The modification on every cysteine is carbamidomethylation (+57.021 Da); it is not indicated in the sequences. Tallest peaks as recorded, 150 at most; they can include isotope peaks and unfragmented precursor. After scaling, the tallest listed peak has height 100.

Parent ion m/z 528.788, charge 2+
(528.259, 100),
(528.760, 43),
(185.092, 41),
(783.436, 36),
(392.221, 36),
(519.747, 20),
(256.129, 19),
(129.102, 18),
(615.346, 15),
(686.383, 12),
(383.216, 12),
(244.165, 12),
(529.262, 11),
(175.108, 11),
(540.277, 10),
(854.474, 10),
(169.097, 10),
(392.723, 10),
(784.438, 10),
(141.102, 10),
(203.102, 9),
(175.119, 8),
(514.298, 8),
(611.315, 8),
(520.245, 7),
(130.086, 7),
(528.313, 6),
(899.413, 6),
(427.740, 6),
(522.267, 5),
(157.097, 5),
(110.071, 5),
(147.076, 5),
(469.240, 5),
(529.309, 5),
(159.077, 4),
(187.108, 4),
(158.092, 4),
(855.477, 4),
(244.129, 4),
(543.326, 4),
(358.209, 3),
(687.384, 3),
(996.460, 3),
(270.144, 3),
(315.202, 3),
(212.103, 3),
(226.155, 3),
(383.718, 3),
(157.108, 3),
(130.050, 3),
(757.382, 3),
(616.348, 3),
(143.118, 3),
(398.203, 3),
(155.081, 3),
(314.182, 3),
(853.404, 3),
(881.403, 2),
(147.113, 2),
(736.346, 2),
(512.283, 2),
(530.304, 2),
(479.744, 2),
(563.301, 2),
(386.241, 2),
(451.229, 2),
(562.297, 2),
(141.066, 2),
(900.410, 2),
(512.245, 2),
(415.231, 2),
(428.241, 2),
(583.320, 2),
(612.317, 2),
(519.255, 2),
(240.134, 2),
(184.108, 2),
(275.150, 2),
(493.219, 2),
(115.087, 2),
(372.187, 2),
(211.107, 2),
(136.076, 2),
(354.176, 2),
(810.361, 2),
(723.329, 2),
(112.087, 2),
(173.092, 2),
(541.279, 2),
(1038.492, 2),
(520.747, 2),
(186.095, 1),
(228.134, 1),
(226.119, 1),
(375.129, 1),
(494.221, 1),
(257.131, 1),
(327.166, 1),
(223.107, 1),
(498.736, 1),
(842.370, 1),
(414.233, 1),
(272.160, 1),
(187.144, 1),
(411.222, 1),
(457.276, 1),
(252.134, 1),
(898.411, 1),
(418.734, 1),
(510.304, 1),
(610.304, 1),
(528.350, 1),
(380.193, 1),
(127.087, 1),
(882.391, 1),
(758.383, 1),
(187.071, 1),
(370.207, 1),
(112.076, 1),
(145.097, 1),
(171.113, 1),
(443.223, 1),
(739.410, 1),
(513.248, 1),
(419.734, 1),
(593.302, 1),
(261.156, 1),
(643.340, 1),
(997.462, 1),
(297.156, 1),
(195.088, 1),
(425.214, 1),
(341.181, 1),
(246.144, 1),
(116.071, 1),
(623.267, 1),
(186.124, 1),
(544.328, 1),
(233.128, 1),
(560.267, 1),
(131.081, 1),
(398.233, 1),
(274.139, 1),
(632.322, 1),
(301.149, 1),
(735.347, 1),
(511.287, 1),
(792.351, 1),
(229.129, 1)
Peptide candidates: {"TTAPATGAAAPK": "99%"}
Modifications: none
Formula: C45H77N13O16
Matched intensity: 48%
Backbone bonds with an ion: 10 of 11
Protein match: Histone H1 (A0A0F7SU87)
Neutral mass: 1055.561 Da
Stretches of unproven order: none
Marked peaks: 147.113 y1 +K, 244.165 y2 +P, 315.202 y3 +A, 386.241 y4 +A, 457.276 y5 +A, 514.298 y6 +G, 615.346 y7 +T, 686.383 y8 +A, 783.436 y9 +P, 392.221 y9++, 854.474 y10 +A, 427.740 y10++, 203.102 b2 +TT, 274.139 b3 +A, 129.102 y1-H2O, 130.086 y1-NH3, 226.155 y2-H2O, 383.216 y9-H2O++, 418.734 y10-H2O++, 185.092 b2-H2O, 256.129 b3-H2O, 175.108 a2, 246.144 a3, 131.081 int. TG-CO, 141.066 int. TG-H2O, 141.102 int. AP-CO, 145.097 int. TA-CO, 155.081 int. TA-H2O, 159.077 int. TG, 169.097 int. AP, 173.092 int. TA, 240.134 int. APA, 252.134 int. TAP-H2O, 270.144 int. TAP, 301.149 int. ATGA, 327.166 int. PATG, 341.181 int. TAPA, 398.203 int. PATGA, 469.240 int. PATGAA, 186.095 b2-H2O isotope, 257.131 b3-H2O isotope, 383.718 y9-H2O++ isotope, 392.723 y9++ isotope, 428.241 y10++ isotope, 616.348 y7 isotope, 687.384 y8 isotope, 784.438 y9 isotope, 855.477 y10 isotope

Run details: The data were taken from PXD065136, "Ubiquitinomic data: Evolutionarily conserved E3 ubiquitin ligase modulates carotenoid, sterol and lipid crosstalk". The material is from Phaffia rhodozyma. Experimental condition: strain: CBS 6938; genotype: wild type; material: cells; time: 12 h culture; extract: K-ε-GG ubiquitin remnant peptide enrichment. Protein digestion was performed with trypsin. The measurements used Q Exactive HF-X as the mass spectrometer and HCD for fragmentation.